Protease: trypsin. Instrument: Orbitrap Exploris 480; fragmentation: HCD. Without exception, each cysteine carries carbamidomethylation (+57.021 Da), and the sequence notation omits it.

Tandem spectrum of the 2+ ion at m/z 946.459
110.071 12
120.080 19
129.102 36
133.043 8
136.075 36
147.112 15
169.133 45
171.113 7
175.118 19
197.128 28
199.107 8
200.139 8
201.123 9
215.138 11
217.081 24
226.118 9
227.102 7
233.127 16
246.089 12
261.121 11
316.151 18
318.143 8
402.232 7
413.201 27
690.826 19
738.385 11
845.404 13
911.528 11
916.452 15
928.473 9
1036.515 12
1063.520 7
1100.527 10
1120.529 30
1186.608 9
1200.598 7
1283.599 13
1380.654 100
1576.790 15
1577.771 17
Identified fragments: 175.12 = y1 +R | 845.40 = y7 | 916.45 = y8 +A | 1063.52 = y9 +F | 1120.53 = y10 +G | 1283.60 = y11 +Y | 1380.65 = y12 +P | 690.83 = y12²⁺ | 1576.79 = y14 +PV | 217.08 = b2 +TD | 316.15 = b3 +V | 413.20 = b4 +P | 169.13 = int. VP-CO | 197.13 = int. VP | 233.13 = int. PY-CO | 261.12 = int. PY | 318.14 = int. PYG | 120.08 = imm(F) | 136.08 = imm(Y)
Match: TDVPVPYGFATTAYAYR, probability 90%
Formula: C89H126N20O26; Monoisotopic mass: 1890.9152 Da; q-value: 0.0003; Residues whose order the peaks leave open: T1-D2, T11-Y16